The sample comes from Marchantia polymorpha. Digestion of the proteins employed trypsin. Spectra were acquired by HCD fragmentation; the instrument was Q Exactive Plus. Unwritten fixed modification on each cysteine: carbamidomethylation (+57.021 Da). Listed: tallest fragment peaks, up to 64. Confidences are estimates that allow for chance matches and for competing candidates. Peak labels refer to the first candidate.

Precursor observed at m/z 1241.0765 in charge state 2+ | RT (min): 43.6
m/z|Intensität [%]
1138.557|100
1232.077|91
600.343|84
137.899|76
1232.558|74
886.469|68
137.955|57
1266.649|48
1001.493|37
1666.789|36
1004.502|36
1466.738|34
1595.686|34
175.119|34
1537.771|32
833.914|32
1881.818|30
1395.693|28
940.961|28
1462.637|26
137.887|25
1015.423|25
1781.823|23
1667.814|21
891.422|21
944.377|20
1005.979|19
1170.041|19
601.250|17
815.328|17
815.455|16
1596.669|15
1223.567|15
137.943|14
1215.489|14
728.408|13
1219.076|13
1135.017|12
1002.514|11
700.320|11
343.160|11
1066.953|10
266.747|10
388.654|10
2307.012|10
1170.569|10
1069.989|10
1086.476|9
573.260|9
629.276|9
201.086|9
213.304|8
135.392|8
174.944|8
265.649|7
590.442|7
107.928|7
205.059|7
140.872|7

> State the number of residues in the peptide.
23 residues in total.

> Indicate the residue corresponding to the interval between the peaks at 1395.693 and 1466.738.
Here the gap is 71.045, a match for alanine (A) with its residue mass of 71.037.

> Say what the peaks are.
175.119 y1 | 600.343 y5 | 728.408 y6 | 886.469 y8 | 1001.493 y9 | 1138.557 y10 | 1266.649 y11 | 1395.693 y12 | 1466.738 y13 | 1537.771 y14 | 1666.789 y15 | 833.914 y15(2+) | 1781.823 y16 | 891.422 y16(2+) | 940.961 y17(2+) | 1069.989 y19(2+) | 1170.041 y21(2+) | 343.160 b4 | 601.250 b6 | 700.320 b7 | 815.328 b8 | 944.377 b9 | 1015.423 b10 | 1086.476 b11 | 1215.489 b12 | 1595.686 b15 | 1881.818 b18 | 2307.012 b22 | 1462.637 b14-H2O | 1232.077 parent-H2O(2+) | 1232.558 parent-NH3(2+) | 201.086 int AE

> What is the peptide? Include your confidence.
AAAEEEVDEAAEKHDASQPQTVR
Estimated confidence: firm, 99%
Alternative assignments: -

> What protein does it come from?
Alpha-1,4 glucan phosphorylase (AXG93_4145s1050, A0A176WM91), residues 527 to 549.